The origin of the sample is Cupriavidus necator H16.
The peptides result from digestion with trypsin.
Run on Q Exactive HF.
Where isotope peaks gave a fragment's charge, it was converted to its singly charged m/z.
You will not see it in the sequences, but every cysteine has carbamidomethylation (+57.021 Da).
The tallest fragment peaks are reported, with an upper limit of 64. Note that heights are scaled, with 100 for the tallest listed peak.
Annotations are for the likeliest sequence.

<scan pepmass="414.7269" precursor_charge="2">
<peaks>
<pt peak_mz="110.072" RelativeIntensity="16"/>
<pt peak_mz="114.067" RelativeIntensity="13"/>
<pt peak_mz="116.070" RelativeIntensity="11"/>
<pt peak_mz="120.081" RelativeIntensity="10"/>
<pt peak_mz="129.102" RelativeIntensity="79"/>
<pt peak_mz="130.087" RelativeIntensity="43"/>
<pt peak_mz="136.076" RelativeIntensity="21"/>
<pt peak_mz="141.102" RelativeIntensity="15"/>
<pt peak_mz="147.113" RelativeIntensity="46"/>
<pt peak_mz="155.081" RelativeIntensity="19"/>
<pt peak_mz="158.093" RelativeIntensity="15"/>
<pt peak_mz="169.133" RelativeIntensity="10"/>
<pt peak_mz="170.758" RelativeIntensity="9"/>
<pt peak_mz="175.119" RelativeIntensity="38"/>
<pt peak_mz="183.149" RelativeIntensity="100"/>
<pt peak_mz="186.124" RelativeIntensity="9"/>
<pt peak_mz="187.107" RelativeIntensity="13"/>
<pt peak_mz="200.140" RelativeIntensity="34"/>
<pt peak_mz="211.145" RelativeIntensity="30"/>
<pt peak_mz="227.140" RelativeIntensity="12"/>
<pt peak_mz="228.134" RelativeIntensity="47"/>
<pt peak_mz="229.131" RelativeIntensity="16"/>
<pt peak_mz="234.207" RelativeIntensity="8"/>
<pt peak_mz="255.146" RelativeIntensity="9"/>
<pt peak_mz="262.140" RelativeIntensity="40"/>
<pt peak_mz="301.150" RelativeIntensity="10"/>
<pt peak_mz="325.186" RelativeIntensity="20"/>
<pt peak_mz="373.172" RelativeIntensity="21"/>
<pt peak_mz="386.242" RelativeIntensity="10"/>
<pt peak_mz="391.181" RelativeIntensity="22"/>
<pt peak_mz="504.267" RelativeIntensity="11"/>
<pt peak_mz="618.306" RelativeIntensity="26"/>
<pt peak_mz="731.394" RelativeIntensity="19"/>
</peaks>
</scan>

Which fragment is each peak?
y(1)-H2O+	129.10
y(1)-NH3+	130.09
y(1)+	147.11
a(2)+	183.15
int. LN-CO	200.14
b(2)+	211.15
int. LN	228.13
y(2)+	262.14
b(3)+	325.19
y(3)-H2O+	373.17
y(3)+	391.18
y(4)+	504.27
y(5)+	618.31
y(6)+	731.39

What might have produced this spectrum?
PLNIEDK
Confidence: confident, 99%
Close rivals: n/a

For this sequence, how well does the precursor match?
Referenced to the computed m/z of 414.7267, the error is +0.4 ppm.